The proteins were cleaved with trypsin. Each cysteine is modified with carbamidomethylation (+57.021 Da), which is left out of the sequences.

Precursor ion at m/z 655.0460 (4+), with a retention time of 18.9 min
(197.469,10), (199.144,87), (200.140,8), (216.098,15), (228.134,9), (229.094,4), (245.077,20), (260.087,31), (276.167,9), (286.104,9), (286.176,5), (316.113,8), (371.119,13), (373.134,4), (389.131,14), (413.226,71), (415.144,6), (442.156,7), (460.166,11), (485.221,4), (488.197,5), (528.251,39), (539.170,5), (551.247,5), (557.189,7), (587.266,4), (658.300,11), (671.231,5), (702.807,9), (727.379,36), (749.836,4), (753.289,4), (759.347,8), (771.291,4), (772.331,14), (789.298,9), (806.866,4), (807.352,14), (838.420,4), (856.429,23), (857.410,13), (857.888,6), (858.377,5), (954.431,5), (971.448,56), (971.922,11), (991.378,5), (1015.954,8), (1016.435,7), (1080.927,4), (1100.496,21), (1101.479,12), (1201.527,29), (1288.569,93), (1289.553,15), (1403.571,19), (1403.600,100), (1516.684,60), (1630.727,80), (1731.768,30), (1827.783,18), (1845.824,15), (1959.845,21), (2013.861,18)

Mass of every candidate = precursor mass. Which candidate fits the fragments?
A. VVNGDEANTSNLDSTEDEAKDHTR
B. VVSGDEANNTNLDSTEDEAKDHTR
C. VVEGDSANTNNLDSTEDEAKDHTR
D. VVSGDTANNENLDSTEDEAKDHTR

B fits best. Matching b and y ions: 14 for A, 21 for B, 19 for C and 16 for D.

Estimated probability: 0.99
Fragment matches:
| m/z | ion |
|---|---|
| 1403.600 | y12 |
| 1288.569 | y11 |
| 199.144 | b2 |
| 1630.727 | y14 |
| 413.226 | y3 |
| 1516.684 | y13 |
| 971.448 | y8 |
| 528.251 | y4 |
| 727.379 | y6 |
| 260.087 | internal SGD |
| 1731.768 | y15 |
| 1201.527 | y10 |
| 856.429 | y7 |
| 1959.845 | y17 |
| 1100.496 | y9 |
| 245.077 | internal DE |
| 2013.861 | y18-17 |
| 1827.783 | y16-18 |
| 216.098 | internal NT |
| 1845.824 | y16 |
| 807.352 | y14-17(2+) |
| 389.131 | internal SGDE |
| 1101.479 | b11 |
| 971.922 | y17-17(2+) |
| 658.300 | b7 |
| 276.167 | y2 |
| 228.134 | internal NL |
| 316.113 | internal DEA |
| 200.140 | internal AK |
| 1015.954 | y18(2+) |
| 857.888 | y15-17(2+) |
| 954.431 | y8-17 |
| 286.176 | b3 |
| 587.266 | b6 |
| 749.836 | y13-18(2+) |
| 838.420 | y7-18 |
| 229.094 | internal NN |
| 806.866 | y14-18(2+) |
| 373.134 | internal GDEA |